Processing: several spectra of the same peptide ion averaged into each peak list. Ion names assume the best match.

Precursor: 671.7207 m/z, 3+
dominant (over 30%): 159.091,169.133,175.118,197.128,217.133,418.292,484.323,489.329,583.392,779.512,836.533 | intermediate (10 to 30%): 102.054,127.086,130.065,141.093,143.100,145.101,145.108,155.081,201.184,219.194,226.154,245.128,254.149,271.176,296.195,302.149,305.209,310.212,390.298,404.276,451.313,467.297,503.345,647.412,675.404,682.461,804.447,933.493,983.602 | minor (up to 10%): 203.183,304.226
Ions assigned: 102.054 (immonium E), 127.086 (int. GP-28), 155.081 (int. GP), 159.091 (immonium W), 169.133 (int. PV-28), 175.118 (y1), 197.128 (int. PV), 217.133 (int. PF-28), 245.128 (int. PF), 254.149 (int. GPV), 271.176 (y2-17), 296.195 (int. PVV), 302.149 (int. PFG), 305.209 (whole tag), 310.212 (int. PVL), 390.298 (a1), 418.292 (b1), 467.297 (y4-17), 484.323 (y4), 489.329 (b2), 583.392 (y5), 647.412 (a3), 675.404 (b3), 682.461 (y6), 779.512 (y7), 804.447 (b4), 836.533 (y8), 933.493 (b5), 983.602 (y9)
Call: [+304.2054]-IAWEEPFGPVVPVLR - secure
Elemental formula: C90[13C]7H149N22[15N]O23
Calculated monoisotopic mass: 2012.1402 Da
Share of listed intensity explained: 84%
Species: Arabidopsis thaliana

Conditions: Sample origin: Arabidopsis thaliana. MS/MS fragmentation: HCD.